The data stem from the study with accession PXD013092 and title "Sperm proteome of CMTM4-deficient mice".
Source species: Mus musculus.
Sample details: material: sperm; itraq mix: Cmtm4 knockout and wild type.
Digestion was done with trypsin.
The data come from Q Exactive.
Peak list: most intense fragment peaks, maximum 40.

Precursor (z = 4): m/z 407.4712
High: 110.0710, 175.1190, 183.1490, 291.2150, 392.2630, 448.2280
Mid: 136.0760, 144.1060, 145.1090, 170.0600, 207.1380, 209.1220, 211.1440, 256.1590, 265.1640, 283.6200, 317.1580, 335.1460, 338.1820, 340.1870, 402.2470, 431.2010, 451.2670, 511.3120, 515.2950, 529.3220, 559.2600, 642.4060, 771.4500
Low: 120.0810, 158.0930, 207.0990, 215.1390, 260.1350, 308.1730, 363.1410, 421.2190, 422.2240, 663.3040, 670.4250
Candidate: (itraq4)-GDNQSPIELHTK(itraq4)
Probability: 99%
Next best: none found
PTMs: an iTRAQ 4-plex tag on the N-terminus and an iTRAQ 4-plex tag on K12 | Calculated mass: 1625.8617 Da | Mass error: -3.7 ppm | Backbone bonds with an ion: 8 of 11 | Species: Mus musculus | Measured neutral mass: 1625.856 Da | Stretches of unproven order: G1-D2, S5-I7
Peak identities: 110.07: immonium H, 145.11: intact tag, 183.15: int(PI-CO), 211.14: int(PI), 256.16: y3-H2O++, 265.16: y3++, 291.22: y1, 317.16: b2, 340.19: int(PIE), 392.26: y2, 431.20: b3, 511.31: y3-H2O, 529.32: y3, 559.26: b4, 642.41: y4, 771.45: y5